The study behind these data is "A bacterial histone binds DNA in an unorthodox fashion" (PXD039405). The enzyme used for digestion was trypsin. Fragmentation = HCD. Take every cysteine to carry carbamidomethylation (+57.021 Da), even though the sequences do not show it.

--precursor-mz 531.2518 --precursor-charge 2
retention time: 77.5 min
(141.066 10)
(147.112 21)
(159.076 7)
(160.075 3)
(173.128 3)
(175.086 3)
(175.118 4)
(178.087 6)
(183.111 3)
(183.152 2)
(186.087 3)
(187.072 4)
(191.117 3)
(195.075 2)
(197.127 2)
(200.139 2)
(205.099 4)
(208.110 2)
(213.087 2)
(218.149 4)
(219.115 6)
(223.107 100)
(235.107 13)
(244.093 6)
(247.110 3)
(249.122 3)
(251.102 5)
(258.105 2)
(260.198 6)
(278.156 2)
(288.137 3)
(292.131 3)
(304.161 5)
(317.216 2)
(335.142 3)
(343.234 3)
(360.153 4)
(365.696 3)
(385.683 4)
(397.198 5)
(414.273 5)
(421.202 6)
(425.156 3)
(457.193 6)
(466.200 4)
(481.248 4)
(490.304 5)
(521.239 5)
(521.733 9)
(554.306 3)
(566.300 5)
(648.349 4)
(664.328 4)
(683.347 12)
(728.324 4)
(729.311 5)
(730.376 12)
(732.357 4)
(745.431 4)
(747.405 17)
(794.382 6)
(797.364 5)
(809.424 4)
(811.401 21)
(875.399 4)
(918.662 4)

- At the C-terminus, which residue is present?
  Lysine [K].

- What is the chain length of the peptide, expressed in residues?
  8 residues.

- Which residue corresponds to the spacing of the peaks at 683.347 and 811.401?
  A gap of 128.054 fits glutamine (Q), residue mass 128.059.

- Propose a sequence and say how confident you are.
  SYQEFM(ox)LK (confident, 99%)

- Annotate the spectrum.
  147.112 y1
260.198 y2
554.306 y4
683.347 y5
811.401 y6
251.102 b2
343.234 y3-CH4SO
490.304 y4-CH4SO
747.405 y6-CH4SO
794.382 y6-NH3
397.198 y6-H2O++
223.107 a2
292.131 internal YQ

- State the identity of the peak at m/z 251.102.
  Assignment for m/z 251.102: b2, i.e. the first 2 residues (SY), charge 1+.

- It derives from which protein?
  Lipoprotein (B9G79_13430, A0A1Z3NAK5, Bdellovibrio bacteriovorus), residues 59 to 66.